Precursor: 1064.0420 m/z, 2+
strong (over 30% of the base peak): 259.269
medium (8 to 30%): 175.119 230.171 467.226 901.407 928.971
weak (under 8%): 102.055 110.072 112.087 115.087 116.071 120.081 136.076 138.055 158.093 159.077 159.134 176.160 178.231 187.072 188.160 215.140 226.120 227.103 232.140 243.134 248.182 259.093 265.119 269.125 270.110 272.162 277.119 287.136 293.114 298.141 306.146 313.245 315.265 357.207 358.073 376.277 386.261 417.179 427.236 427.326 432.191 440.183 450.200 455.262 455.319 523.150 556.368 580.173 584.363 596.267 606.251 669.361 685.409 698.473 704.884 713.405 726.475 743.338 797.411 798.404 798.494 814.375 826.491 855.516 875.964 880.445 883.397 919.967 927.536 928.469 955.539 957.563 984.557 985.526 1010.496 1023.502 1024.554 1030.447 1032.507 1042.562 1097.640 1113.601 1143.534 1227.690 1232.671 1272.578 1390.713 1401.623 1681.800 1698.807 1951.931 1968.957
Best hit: SALPK[TMT6plex]EELESAFEYER
Match probability: 0.99
Calculated monoisotopic mass: 2126.0735 Da; Mass error: -1.9 ppm; From protein: Spore coat protein I (cotI, O34656); Location: 332-347; Species: Bacillus subtilis; Order not fixed by the main ion series: S1-A2, P4-K5, Y14-E15
Annotated peaks: 102.055 (imm E); 112.087 (imm R-NH3); 120.081 (imm F); 136.076 (imm Y); 158.093 (y1-NH3); 159.077 (b2); 175.119 (y1); 230.171 (whole tag); 272.162 (b3); 287.136 (y2-NH3); 306.146 (int SAF); 440.183 (int FEY); 450.200 (y3-NH3); 467.226 (y3); 584.363 (int PK[TMT6plex]E); 596.267 (y4); 698.473 (a5); 713.405 (int PK[TMT6plex]EE); 726.475 (b5); 743.338 (y5); 814.375 (y6); 826.491 (int PK[TMT6plex]EEL); 855.516 (b6); 883.397 (y7-H2O); 901.407 (y7); 928.469 (y13++); 955.539 (int PK[TMT6plex]EELE); 984.557 (b7); 1030.447 (y8); 1097.640 (b8); 1143.534 (y9); 1272.578 (y10); 1401.623 (y11)

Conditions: The sample was prepared from Bacillus subtilis PY79. Sample details: strain: PY79; material: mature spores; extract: high pH reversed-phase peptide fraction; fraction: 1. For digestion, trypsin was used. The mass spectrometer was Orbitrap Fusion.